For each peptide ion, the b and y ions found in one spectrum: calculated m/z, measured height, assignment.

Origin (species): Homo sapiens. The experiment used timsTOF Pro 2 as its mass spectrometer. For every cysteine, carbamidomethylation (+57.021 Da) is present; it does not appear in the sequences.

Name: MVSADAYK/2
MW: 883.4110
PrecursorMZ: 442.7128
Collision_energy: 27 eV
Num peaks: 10
231.116 3 b2
310.176 5 y2
318.148 2 b3
381.213 7 y3
496.240 5 y4
504.212 4 b5
567.277 7 y5
575.249 2 b6
654.309 100 y6
753.378 44 y7

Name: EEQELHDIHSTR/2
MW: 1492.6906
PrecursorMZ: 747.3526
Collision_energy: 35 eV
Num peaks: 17
363.199 33 y3
387.151 22 b3
500.258 15 y4
516.194 38 b4
613.342 47 y5
629.278 28 b5
728.369 64 y6
766.337 27 b6
865.427 100 y7
881.364 14 b7
978.512 37 y8
994.448 26 b8
1107.554 18 y9
1131.506 5 b9
1218.539 23 b10
1235.613 28 y10
1319.586 13 b11

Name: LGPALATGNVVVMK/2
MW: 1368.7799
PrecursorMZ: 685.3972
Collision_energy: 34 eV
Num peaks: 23
268.166 14 b3
278.153 13 y2
339.203 23 b4
377.222 10 y3
452.287 28 b5
476.290 9 y4
523.324 20 b6
575.359 2 y5
624.372 5 b7
681.393 3 b8
689.401 4 y6
746.423 30 y7
795.436 3 b9
847.471 63 y8
894.504 9 b10
918.508 100 y9
993.573 5 b11
1031.592 28 y10
1092.641 4 b12
1102.629 9 y11
1199.682 3 y12
1223.682 5 b13
1256.703 4 y13

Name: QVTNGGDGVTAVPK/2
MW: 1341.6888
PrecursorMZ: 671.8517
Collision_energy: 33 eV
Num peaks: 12
244.166 84 y2
329.182 32 b3
414.271 68 y4
515.319 62 y5
614.387 25 y6
671.409 100 y7
672.295 71 b7
786.436 63 y8
843.457 50 y9
900.479 38 y10
929.432 61 b10
1099.538 47 b12

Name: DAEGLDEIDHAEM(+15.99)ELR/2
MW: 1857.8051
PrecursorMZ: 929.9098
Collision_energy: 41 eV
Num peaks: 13
373.135 31 b4
564.281 82 y4
601.246 100 b6
693.324 25 y5
730.289 35 b7
764.361 53 y6
843.373 52 b8
901.420 62 y7
1016.447 56 y8
1095.459 51 b10
1166.496 40 b11
1442.574 73 b13
1543.706 48 y13

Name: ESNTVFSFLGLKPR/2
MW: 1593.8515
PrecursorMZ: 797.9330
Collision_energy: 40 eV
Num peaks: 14
272.172 38 y2
331.125 34 b3
400.267 20 y3
432.173 62 b4
513.351 39 y4
570.372 86 y5
678.309 23 b6
683.456 44 y6
830.525 42 y7
917.557 92 y8
1025.494 24 b9
1064.625 100 y9
1163.693 20 y10
1264.741 12 y11

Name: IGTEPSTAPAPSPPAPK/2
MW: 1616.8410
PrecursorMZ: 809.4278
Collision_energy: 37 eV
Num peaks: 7
244.166 90 y2
272.160 45 b3
412.255 42 y4
509.308 100 y5
686.336 19 b7
1109.547 28 b12
1206.600 40 b13

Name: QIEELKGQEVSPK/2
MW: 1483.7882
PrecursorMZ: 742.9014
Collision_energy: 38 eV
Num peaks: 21
242.150 16 b2
244.166 29 y2
331.198 33 y3
371.193 25 b3
430.266 14 y4
500.235 23 b4
559.309 13 y5
613.319 31 b5
687.367 17 y6
741.414 10 b6
744.389 100 y7
798.436 14 b7
872.484 34 y8
926.494 9 b8
985.568 18 y9
1055.537 19 b9
1114.610 11 y10
1154.605 15 b10
1241.637 14 b11
1243.653 30 y11
1356.737 5 y12

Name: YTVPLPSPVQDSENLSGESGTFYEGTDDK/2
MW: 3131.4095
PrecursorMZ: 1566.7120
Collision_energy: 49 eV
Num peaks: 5
262.140 27 y2
535.236 100 y5
664.278 12 y6
1197.615 27 b11
1405.575 32 y13

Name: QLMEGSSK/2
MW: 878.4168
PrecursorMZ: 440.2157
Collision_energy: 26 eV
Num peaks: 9
234.145 31 y2
242.150 27 b2
321.177 27 y3
378.198 100 y4
507.241 67 y5
559.254 27 b5
638.281 93 y6
733.319 33 b7
751.365 41 y7

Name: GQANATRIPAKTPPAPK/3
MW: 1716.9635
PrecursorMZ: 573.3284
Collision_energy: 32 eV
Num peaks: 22
244.166 10 y2
412.255 27 y4
490.767 4 b10(2+)
509.308 51 y5
510.316 35 y10(2+)
543.252 17 b6
610.356 43 y6
638.890 20 y12(2+)
674.409 28 y13(2+)
699.353 20 b7
702.391 25 b14(2+)
731.430 43 y14(2+)
737.910 28 b15(2+)
738.451 28 y7
766.949 100 y15(2+)
809.488 27 y8
812.437 25 b8
906.541 22 y9
980.527 13 b10
1019.625 9 y10
1108.622 15 b11
1209.670 10 b12

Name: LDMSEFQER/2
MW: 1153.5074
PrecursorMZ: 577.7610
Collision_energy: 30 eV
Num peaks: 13
229.118 18 b2
304.162 23 y2
360.159 28 b3
432.220 28 y3
447.191 8 b4
579.289 100 y4
708.331 58 y5
723.302 8 b6
795.363 83 y6
851.360 8 b7
926.404 91 y7
980.403 4 b8
1041.431 64 y8

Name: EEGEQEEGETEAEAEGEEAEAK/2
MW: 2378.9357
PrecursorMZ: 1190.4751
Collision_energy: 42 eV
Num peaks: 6
702.258 84 b6
831.300 44 b7
1133.496 100 y11
1247.455 28 b11
1318.492 48 b12
1363.586 60 y13

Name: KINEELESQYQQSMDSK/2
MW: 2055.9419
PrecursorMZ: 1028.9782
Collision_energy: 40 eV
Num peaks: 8
349.172 100 y3
567.244 35 y5
614.314 34 b5
695.303 42 y6
727.398 66 b6
856.441 68 b7
986.425 91 y8
1071.532 14 b9